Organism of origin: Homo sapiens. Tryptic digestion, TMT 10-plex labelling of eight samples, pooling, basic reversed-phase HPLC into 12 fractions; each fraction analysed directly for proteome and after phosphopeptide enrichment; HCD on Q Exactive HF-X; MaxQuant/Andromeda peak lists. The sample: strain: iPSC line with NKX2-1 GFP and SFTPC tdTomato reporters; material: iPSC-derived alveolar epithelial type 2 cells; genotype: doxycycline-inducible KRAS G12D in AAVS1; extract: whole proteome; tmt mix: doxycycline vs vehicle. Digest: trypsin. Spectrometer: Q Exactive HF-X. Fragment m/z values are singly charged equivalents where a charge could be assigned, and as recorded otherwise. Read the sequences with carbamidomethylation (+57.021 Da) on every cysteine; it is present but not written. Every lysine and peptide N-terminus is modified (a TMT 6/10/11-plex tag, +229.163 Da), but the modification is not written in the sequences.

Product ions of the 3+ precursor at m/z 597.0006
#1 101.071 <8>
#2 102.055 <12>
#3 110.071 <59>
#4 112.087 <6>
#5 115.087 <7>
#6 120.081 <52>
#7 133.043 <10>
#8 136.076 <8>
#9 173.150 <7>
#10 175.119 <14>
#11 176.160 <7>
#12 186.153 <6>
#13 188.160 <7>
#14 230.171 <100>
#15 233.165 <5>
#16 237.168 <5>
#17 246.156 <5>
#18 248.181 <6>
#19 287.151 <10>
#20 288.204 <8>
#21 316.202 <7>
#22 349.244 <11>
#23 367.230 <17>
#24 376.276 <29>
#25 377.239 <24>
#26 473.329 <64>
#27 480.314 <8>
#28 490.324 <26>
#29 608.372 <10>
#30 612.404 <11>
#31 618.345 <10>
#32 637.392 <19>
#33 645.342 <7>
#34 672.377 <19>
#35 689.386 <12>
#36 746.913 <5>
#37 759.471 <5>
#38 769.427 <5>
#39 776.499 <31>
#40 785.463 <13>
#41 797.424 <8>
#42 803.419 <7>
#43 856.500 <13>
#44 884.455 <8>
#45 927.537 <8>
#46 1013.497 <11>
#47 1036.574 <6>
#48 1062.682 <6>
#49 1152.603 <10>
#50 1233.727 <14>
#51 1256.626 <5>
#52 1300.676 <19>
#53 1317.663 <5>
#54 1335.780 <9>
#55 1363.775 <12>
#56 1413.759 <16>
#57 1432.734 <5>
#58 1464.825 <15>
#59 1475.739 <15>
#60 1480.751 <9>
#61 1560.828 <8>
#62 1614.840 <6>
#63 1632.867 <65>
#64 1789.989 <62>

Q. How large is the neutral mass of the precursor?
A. It comes to 1787.980 Da, via (m/z − 1.00728) × 3.

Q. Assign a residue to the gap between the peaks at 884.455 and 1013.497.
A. With a residue mass of 129.043, glutamate (E) matches the gap of 129.042.

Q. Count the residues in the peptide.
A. Residues: 10.

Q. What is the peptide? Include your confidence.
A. {"FLFCSEFRPK": 0.99}

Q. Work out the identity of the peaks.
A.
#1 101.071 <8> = unassigned
#2 102.055 <12> = Imm-E
#3 110.071 <59> = unassigned
#4 112.087 <6> = Imm-R-NH3
#5 115.087 <7> = unassigned
#6 120.081 <52> = Imm-F
#7 133.043 <10> = Imm-C(cam)
#8 136.076 <8> = unassigned
#9 173.150 <7> = unassigned
#10 175.119 <14> = unassigned
#11 176.160 <7> = unassigned
#12 186.153 <6> = unassigned
#13 188.160 <7> = unassigned
#14 230.171 <100> = intact tag
#15 233.165 <5> = unassigned
#16 237.168 <5> = y2 2+
#17 246.156 <5> = unassigned
#18 248.181 <6> = unassigned
#19 287.151 <10> = unassigned
#20 288.204 <8> = unassigned
#21 316.202 <7> = unassigned
#22 349.244 <11> = a1
#23 367.230 <17> = unassigned
#24 376.276 <29> = y1
#25 377.239 <24> = b1
#26 473.329 <64> = y2
#27 480.314 <8> = unassigned
#28 490.324 <26> = b2
#29 608.372 <10> = unassigned
#30 612.404 <11> = y3-NH3
#31 618.345 <10> = unassigned
#32 637.392 <19> = b3
#33 645.342 <7> = unassigned
#34 672.377 <19> = unassigned
#35 689.386 <12> = unassigned
#36 746.913 <5> = unassigned
#37 759.471 <5> = y4-NH3
#38 769.427 <5> = a4
#39 776.499 <31> = y4
#40 785.463 <13> = unassigned
#41 797.424 <8> = b4
#42 803.419 <7> = unassigned
#43 856.500 <13> = unassigned
#44 884.455 <8> = b5
#45 927.537 <8> = unassigned
#46 1013.497 <11> = b6
#47 1036.574 <6> = unassigned
#48 1062.682 <6> = unassigned
#49 1152.603 <10> = y7
#50 1233.727 <14> = unassigned
#51 1256.626 <5> = unassigned
#52 1300.676 <19> = unassigned
#53 1317.663 <5> = unassigned
#54 1335.780 <9> = unassigned
#55 1363.775 <12> = unassigned
#56 1413.759 <16> = unassigned
#57 1432.734 <5> = unassigned
#58 1464.825 <15> = unassigned
#59 1475.739 <15> = unassigned
#60 1480.751 <9> = unassigned
#61 1560.828 <8> = unassigned
#62 1614.840 <6> = unassigned
#63 1632.867 <65> = unassigned
#64 1789.989 <62> = unassigned